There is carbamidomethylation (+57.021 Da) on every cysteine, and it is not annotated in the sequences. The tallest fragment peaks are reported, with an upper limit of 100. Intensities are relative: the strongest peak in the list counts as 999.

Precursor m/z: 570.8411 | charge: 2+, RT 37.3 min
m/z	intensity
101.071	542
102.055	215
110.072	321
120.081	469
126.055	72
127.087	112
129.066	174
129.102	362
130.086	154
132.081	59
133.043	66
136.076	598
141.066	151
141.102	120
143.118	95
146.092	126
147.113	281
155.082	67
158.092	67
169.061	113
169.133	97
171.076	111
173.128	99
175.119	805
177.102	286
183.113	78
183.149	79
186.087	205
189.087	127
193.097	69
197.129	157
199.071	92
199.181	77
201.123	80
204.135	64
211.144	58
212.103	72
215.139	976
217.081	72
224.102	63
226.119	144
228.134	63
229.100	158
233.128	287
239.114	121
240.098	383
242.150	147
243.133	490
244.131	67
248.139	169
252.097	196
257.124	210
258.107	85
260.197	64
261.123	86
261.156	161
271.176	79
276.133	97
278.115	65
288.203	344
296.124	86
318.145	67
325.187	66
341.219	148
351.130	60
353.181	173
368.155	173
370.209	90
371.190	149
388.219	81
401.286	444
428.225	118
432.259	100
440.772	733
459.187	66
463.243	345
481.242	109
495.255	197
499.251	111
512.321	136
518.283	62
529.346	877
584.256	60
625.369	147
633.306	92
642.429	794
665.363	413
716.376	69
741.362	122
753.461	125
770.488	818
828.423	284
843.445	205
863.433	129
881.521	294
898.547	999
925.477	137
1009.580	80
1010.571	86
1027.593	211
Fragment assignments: 175.119 y1, 288.203 y2, 401.286 y3, 529.346 y4, 642.429 y5, 770.488 y6, 898.547 y7, 1027.593 y8, 243.133 b2, 371.190 b3, 499.251 b4, 158.092 y1-NH3, 271.176 y2-NH3, 512.321 y4-NH3, 753.461 y6-NH3, 881.521 y7-NH3, 1009.580 y8-H2O, 1010.571 y8-NH3, 353.181 b3-H2O, 481.242 b4-H2O, 215.139 a2, 370.209 internal QQI, 101.071 imm(Q), 102.055 imm(E)
Best candidate: LEQQIQLIR
Match confidence: 99%
Could also be: none close
Molecular formula: C50H89N15O15; Matched intensity: 44%; Neutral mass: 1139.668 Da; Residues the ladder does not order: none

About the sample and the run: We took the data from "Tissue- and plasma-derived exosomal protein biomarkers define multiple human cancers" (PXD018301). The study covers Homo sapiens and Mus musculus. Experimental condition: strain: 4T1 (breast cancer cell line); material: exosomes from cell culture supernatant; extract: sequential ultracentrifugation, tryptic digest. The digest was prepared with trypsin. The peptide ions were fragmented by HCD.